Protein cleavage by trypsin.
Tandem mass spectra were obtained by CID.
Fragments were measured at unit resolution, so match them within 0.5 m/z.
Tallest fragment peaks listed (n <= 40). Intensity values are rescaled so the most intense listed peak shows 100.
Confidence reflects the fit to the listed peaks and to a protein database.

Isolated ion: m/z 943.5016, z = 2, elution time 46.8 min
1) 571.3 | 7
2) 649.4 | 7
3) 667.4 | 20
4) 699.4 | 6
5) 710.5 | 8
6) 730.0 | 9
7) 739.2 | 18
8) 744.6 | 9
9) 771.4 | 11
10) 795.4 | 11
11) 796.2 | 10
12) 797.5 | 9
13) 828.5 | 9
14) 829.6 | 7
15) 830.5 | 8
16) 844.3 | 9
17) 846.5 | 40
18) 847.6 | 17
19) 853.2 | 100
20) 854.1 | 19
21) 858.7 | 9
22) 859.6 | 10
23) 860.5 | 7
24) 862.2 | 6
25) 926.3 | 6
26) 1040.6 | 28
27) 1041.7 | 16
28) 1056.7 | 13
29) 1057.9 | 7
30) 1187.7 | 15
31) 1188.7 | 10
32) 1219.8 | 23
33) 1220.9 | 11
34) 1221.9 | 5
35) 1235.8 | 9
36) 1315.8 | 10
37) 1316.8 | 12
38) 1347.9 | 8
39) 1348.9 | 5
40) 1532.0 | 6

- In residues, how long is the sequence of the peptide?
  A total of 16 residues.

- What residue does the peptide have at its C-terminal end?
  Y (tyrosine).

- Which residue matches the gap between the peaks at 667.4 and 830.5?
  The residue matching the gap of 163.1 is tyrosine (Y), residue mass 163.1.

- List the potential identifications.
  VAALTDKFPLYKELDY
How sure: 0.99

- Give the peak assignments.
  571.3 [b6] | 667.4 [y5] | 699.4 [b7] | 739.2 [b13^2] | 828.5 [b8-H2O] | 830.5 [y6] | 846.5 [b8] | 847.6 [b8 M+1] | 853.2 [b15^2] | 858.7 [y14^2] | 1040.6 [y8] | 1041.7 [y8 M+1] | 1056.7 [b10] | 1057.9 [b10 M+1] | 1187.7 [y9] | 1188.7 [y9 M+1] | 1219.8 [b11] | 1220.9 [b11 M+1] | 1315.8 [y10] | 1347.9 [b12] | 1348.9 [b12 M+1] | 1532.0 [y12]

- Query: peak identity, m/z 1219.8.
  m/z 1219.8 corresponds to b11, i.e. the first 11 residues (VAALTDKFPLY), charge 1+.

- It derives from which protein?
  Serine hydroxymethyltransferase (glyA, P39148), residues 400 to 415.

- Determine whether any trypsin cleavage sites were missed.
  2 left uncut: after K7 and K12.

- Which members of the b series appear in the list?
  b6, b7, b8, b10, b11, b12, b13 and b15.